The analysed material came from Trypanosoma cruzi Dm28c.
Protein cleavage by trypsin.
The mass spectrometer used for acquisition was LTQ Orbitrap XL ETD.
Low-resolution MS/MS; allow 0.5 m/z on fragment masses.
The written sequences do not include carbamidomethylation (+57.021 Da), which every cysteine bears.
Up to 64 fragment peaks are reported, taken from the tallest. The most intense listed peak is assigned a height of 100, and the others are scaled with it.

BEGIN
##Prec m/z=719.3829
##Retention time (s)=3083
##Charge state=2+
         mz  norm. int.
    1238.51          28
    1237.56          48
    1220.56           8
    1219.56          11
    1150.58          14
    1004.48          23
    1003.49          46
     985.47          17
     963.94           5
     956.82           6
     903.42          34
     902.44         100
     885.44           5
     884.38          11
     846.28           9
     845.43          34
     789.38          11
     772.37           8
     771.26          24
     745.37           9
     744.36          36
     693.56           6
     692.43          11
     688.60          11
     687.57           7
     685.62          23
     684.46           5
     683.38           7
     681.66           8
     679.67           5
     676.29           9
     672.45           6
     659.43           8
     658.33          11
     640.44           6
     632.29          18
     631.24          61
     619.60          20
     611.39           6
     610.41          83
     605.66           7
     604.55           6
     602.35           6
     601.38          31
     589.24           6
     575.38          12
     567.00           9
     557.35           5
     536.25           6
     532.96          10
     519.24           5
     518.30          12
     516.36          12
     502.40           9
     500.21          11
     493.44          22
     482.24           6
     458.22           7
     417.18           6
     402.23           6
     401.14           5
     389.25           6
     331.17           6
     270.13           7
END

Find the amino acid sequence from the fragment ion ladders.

Neutral precursor mass: 1436.751 Da, from m/z 719.3829 at charge 2+.

y ions in order from the C-terminus, measured from water plus a proton (19.018):
y? 331.17: +312.15 = a mass that would fit R + R
y? 402.23: +71.06 = A
y? 516.36: +114.13 = N
y? 631.24: +114.88 = D
y? 744.36: +113.12 = L/I
y? 845.43: +101.07 = T
y? 902.44: +57.01 = G
y? 1003.49: +101.05 = T
y? 1150.58: +147.09 = F
y? 1237.56: +86.98 = S
Between the last y ion and the whole peptide (MH+): 200.20 = a gap that may be A + E, or L/I + S, or T + V (this step gives no order)

Sequence with mass gaps: [200.20]SFTGTLDNA[312.15]. L is written for L/I.

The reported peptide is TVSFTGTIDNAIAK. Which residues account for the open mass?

200.20: TV, 200.116 by calculation
312.15: IAK, 312.216 by calculation
The peptide's calculated mass is 1436.751 Da.

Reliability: 99%
Explained peaks:
mz,ion
902.44,y9
610.41,y12-H2O^2+
631.24,y6
1237.56,y12
1003.49,y10
744.36,y7
903.42,y9 iso1
845.43,y8
1238.51,y12 iso1
1004.48,y10 iso1
493.44,y10-H2O^2+
619.60,y12^2+
632.29,y6 iso1
985.47,y10-H2O
1150.58,y11
518.30,b5-H2O
516.36,y5
575.38,b6-H2O
789.38,b8-H2O
884.38,y9-H2O
1219.56,y12-H2O
676.29,b7-H2O
502.40,y10^2+
745.37,y7 iso1
567.00,y11-H2O^2+
846.28,y8 iso1
270.13,b3-H2O
402.23,y4
417.18,b4-H2O
536.25,b5
331.17,y3